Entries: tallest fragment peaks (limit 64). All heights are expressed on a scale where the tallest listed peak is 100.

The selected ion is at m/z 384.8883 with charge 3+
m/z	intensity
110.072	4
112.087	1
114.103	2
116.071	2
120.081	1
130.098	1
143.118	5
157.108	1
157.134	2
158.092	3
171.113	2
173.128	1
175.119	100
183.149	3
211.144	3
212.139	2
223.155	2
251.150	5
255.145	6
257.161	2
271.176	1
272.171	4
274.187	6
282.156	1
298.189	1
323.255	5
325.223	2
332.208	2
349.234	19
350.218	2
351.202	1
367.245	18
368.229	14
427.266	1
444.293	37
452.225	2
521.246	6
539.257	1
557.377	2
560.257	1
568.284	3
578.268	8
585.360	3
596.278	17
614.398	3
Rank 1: HLGSGSGLGLVR (prob. 0.99)
Modifications: none
Formula: C49H85N17O15
Theoretical neutral mass: 1151.6411 Da
Share of listed intensity explained: 69%
Bond coverage: 7 of 11
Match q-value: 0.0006
Neutral mass: 1151.643 Da
Residues the ladder does not order: H1-L2, G3-G5, G9-L10
Peaks accounted for: 110.072 (immonium H), 112.087 (immonium R-NH3), 143.118 (int(LG-CO)), 157.108 (y(1)-H2O), 158.092 (y(1)-NH3), 171.113 (int(LG)), 175.119 (y(1)), 223.155 (a(2)), 251.150 (b(2)), 257.161 (y(2)-NH3), 274.187 (y(2)), 427.266 (y(4)-NH3), 444.293 (y(4)), 452.225 (b(5)), 521.246 (b(6)-H2O), 539.257 (b(6)), 557.377 (y(5)), 568.284 (a(7)), 578.268 (b(7)-H2O), 596.278 (b(7)), 614.398 (y(6))

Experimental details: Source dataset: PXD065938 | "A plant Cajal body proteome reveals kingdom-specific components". In terms of species, the sample is from Nicotiana benthamiana. Experimental condition: material: leaf; extract: streptavidin-enriched biotinylated proteins; treatment: biotin labelling; method: Q Exactive HF, top7; pooled peak list. The protease here was trypsin. Note that fragments of known charge are reported as if singly charged.